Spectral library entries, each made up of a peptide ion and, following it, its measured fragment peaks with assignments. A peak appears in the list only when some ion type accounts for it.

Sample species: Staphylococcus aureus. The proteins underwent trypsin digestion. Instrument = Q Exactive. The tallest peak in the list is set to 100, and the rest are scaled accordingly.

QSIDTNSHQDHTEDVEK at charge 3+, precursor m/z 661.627
(1767.777 44%) [y(15)]
(1654.692 100%) [y(14)]
(1637.681 41%) [y(14)-NH3]
(1590.643 35%) [b(14)-H2O]
(1539.672 58%) [y(13)]
(1438.623 27%) [y(12)]
(1324.578 27%) [y(11)]
(1109.462 15%) [b(10)-NH3]
(1100.481 16%) [y(9)]
(972.428 22%) [y(8)]
(927.908 25%) [y(16)++]
(909.883 23%) [b(16)-H2O++]
(857.398 25%) [y(7)]
(761.831 23%) [y(13)-NH3++]
(728.320 14%) [b(7)-H2O]
(711.299 13%) [y(12)-NH3++]
(554.736 18%) [b(10)-H2O++]
(426.197 15%) [b(4)-H2O]
(375.225 15%) [y(3)]
(312.155 9%) [b(3)-NH3]
(276.155 20%) [y(2)]
(258.145 19%) [y(2)-H2O]
(198.088 15%) [b(2)-H2O]
(188.103 13%) [a(2)]
(147.113 14%) [y(1)]
(130.086 9%) [y(1)-NH3]
(129.102 10%) [y(1)-H2O]
Match probability: 0.99

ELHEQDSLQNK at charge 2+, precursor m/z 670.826
(1211.601 13%) [y(10)]
(1194.542 6%) [b(10)]
(1177.515 4%) [b(10)-NH3]
(1098.516 100%) [y(9)]
(1080.510 4%) [y(9)-H2O]
(1080.494 14%) [b(9)]
(1062.484 6%) [b(9)-H2O]
(961.457 45%) [y(8)]
(952.433 10%) [b(8)]
(943.443 5%) [y(8)-H2O]
(934.433 11%) [b(8)-H2O]
(839.350 13%) [b(7)]
(832.415 18%) [y(7)]
(821.341 17%) [b(7)-H2O]
(815.389 7%) [y(7)-NH3]
(814.396 3%) [y(7)-H2O]
(752.319 9%) [b(6)]
(734.309 12%) [b(6)-H2O]
(704.352 10%) [y(6)]
(637.293 6%) [b(5)]
(619.283 6%) [b(5)-H2O]
(589.329 17%) [y(5)]
(510.195 5%) [int HEQD]
(509.236 13%) [b(4)]
(502.296 2%) [y(4)]
(491.226 10%) [b(4)-H2O]
(481.239 3%) [a(4)]
(395.169 2%) [int HEQ]
(389.214 8%) [y(3)]
(380.192 34%) [b(3)]
(371.203 6%) [y(3)-H2O]
(362.181 19%) [b(3)-H2O]
(267.109 8%) [int HE]
(261.155 22%) [y(2)]
(251.150 3%) [int LH]
(244.129 7%) [y(2)-NH3]
(243.108 3%) [int QN]
(215.139 11%) [a(2)]
(147.112 5%) [y(1)]
(130.086 3%) [y(1)-NH3]
(129.102 11%) [y(1)-H2O]
Match probability: 0.99

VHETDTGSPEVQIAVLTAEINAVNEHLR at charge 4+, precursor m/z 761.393
(2216.204 9%) [y(20)]
(1891.042 8%) [y(17)]
(1874.018 14%) [y(17)-NH3]
(1762.985 18%) [y(16)]
(1649.897 54%) [y(15)]
(1578.859 24%) [y(14)]
(1479.792 33%) [y(13)]
(1464.694 10%) [b(14)]
(1366.703 81%) [y(12)]
(1280.569 43%) [b(12)]
(1265.657 18%) [y(11)]
(1262.561 8%) [b(12)-H2O]
(1194.620 39%) [y(10)]
(1152.516 19%) [b(11)]
(1065.581 52%) [y(9)]
(1053.448 93%) [b(10)]
(1035.435 11%) [b(10)-H2O]
(952.495 89%) [y(8)]
(838.453 38%) [y(7)]
(827.352 100%) [b(8)]
(816.941 15%) [y(15)-NH3++]
(809.341 71%) [b(8)-H2O]
(767.417 35%) [y(6)]
(740.321 19%) [b(7)]
(683.298 10%) [b(6)]
(668.346 46%) [y(5)]
(665.286 9%) [b(6)-H2O]
(597.816 8%) [y(10)++]
(582.252 17%) [b(5)]
(567.313 17%) [int PEVQI]
(554.305 13%) [y(4)]
(533.295 11%) [y(9)++]
(518.223 13%) [b(10)-H2O++]
(454.230 23%) [int PEVQ]
(425.262 17%) [y(3)]
(415.218 12%) [int LTAE]
(412.255 10%) [int VQIA]
(366.177 19%) [b(3)]
(326.170 17%) [int PEV]
(302.134 9%) [int TAE]
(288.203 12%) [y(2)]
(284.196 12%) [int IAV]
(237.134 19%) [b(2)]
(228.134 13%) [int VQ]
(227.102 41%) [int PE]
(199.108 15%) [int PE-CO]
(175.119 11%) [y(1)]
(173.092 9%) [int TA]
(171.112 8%) [int AV]
Match probability: 0.98

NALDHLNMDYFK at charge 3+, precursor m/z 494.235
(1366.643 42%) [y(11)]
(1295.605 44%) [y(10)]
(1277.592 16%) [y(10)-H2O]
(1182.520 97%) [y(9)]
(1164.512 21%) [y(9)-H2O]
(1067.496 98%) [y(8)]
(930.437 79%) [y(7)]
(817.353 100%) [y(6)]
(800.326 16%) [y(6)-NH3]
(703.310 58%) [y(5)]
(572.270 92%) [y(4)]
(525.739 9%) [y(8)-NH3++]
(480.220 16%) [int DHLN]
(479.260 13%) [int LDHL]
(457.244 97%) [y(3)]
(437.214 12%) [int ALDH]
(410.137 10%) [int MDY]
(366.176 60%) [int LDH]
(361.117 14%) [int NMD]
(294.180 81%) [y(2)]
(279.097 12%) [int DY]
(276.170 12%) [y(2)-H2O]
(253.092 72%) [int DH]
(251.150 10%) [int HL]
(251.102 10%) [int DY-CO]
(225.098 16%) [int DH-CO]
(186.087 27%) [b(2)]
(158.092 78%) [a(2)]
(147.112 60%) [y(1)]
(136.075 52%) [imm(Y)]
(130.086 37%) [y(1)-NH3]
(129.102 43%) [y(1)-H2O]
(120.081 69%) [imm(F)]
Match probability: 0.99

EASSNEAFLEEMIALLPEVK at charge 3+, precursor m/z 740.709
(1338.540 10%) [b(12)]
(1207.510 22%) [b(11)]
(1142.650 8%) [y(10)]
(1078.464 8%) [b(10)]
(1013.606 16%) [y(9)]
(949.422 13%) [b(9)]
(882.564 30%) [y(8)]
(836.340 14%) [b(8)]
(818.329 14%) [b(8)-H2O]
(769.480 83%) [y(7)]
(698.443 45%) [y(6)]
(689.270 7%) [b(7)]
(671.263 12%) [b(7)-H2O]
(618.233 8%) [b(6)]
(600.230 7%) [b(6)-H2O]
(585.358 42%) [y(5)]
(472.276 100%) [y(4)]
(372.175 7%) [int LEE]
(326.169 11%) [int PEV]
(298.212 7%) [int IAL]
(259.091 8%) [int EE]
(246.180 20%) [y(2)]
(244.093 5%) [int NE]
(243.134 8%) [int LE]
(241.081 6%) [int EE-H2O]
(227.102 19%) [int PE]
(185.128 9%) [int IA]
(183.076 8%) [b(2)-H2O]
(173.092 6%) [a(2)]
(147.112 5%) [y(1)]
(130.086 4%) [y(1)-NH3]
(129.102 6%) [y(1)-H2O]
(120.080 4%) [imm(F)]
Match probability: 0.99

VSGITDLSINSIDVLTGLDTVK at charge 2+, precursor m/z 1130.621
(1904.012 15%) [y(18)]
(1802.974 21%) [y(17)]
(1687.950 16%) [y(16)]
(1574.860 92%) [y(15)]
(1557.827 14%) [y(15)-NH3]
(1487.825 51%) [y(14)]
(1374.742 100%) [y(13)]
(1357.727 19%) [y(13)-NH3]
(1260.704 40%) [y(12)]
(1173.669 36%) [y(11)]
(1060.588 69%) [y(10)]
(945.559 32%) [y(9)]
(868.473 16%) [b(9)-H2O]
(846.492 53%) [y(8)]
(773.403 9%) [b(8)]
(755.390 32%) [b(8)-H2O]
(733.408 58%) [y(7)]
(686.372 38%) [b(7)]
(668.358 17%) [b(7)-H2O]
(658.375 30%) [a(7)]
(632.358 39%) [y(6)]
(575.336 8%) [y(5)]
(573.286 39%) [b(6)]
(555.275 17%) [b(6)-H2O]
(462.255 18%) [y(4)]
(458.261 8%) [b(5)]
(387.188 14%) [int GITD]
(359.191 8%) [int SGIT]
(357.212 20%) [b(4)]
(347.228 8%) [y(3)]
(330.164 15%) [int ITD]
(329.217 41%) [y(3)-H2O]
(315.165 7%) [int SIN]
(244.128 21%) [b(3)]
(226.118 28%) [b(3)-H2O]
Match probability: 0.99